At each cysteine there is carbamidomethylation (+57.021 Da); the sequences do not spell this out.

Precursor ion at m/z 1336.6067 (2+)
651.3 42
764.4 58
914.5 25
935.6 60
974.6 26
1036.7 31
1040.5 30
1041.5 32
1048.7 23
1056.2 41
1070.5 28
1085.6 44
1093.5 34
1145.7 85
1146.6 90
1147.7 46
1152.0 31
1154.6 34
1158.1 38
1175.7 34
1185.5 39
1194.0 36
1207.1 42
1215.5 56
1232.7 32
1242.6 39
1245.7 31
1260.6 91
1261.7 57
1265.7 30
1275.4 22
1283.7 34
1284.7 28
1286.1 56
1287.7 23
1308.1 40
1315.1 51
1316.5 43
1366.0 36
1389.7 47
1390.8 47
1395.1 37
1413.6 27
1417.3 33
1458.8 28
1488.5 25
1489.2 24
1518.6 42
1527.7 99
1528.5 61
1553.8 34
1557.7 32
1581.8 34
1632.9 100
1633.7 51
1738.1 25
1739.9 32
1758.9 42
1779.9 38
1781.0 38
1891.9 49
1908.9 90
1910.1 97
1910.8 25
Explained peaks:
| m/z | ion |
|---|---|
| 935.6 | y8 |
| 1048.7 | y9 |
| 1145.7 | y10 |
| 1260.6 | y11 |
| 1389.7 | y12 |
| 1518.6 | y13 |
| 1632.9 | y14 |
| 1779.9 | y15 |
| 1908.9 | y16 |
| 651.3 | b6 |
| 764.4 | b7 |
| 1040.5 | b9 |
| 1154.6 | b10 |
| 1283.7 | b11 |
| 1527.7 | b13 |
| 1261.7 | y11 13C |
| 1284.7 | b11 13C |
| 1390.8 | y12 13C |
| 1528.5 | b13 13C |
| 1633.7 | y14 13C |
| 1781.0 | y15 13C |
| 1910.1 | y16 13C |
Likeliest peptide: IAGDMYIEFNEEDPLSCAEEVIK [very high]
PTMs: only the fixed ones; Elemental formula: C116H178N26O42S2; Error: -1.7 ppm; Bond coverage: 10 of 22; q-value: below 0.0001; Order not shown by the fragments: I1-Y6, S16-K23

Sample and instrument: Sample species: Eubacterium limosum. Anaerobic cultures harvested at OD600 0.45; cryogrinding, RIPA and urea/thiourea lysis, TCA precipitation, trypsin digestion; 2D LC (high-pH C18, 8 fractions, then low-pH C18) on Orbitrap Fusion with CID/ETD ion-trap MS2. Conditions of this sample: strain: ATCC 8486; material: cells; medium: defined medium with 50 mM proline betaine; treatment: growth substrate proline betaine. The digestion used trypsin. Measured on Orbitrap Fusion. Low-resolution MS/MS; allow 0.5 m/z on fragment masses.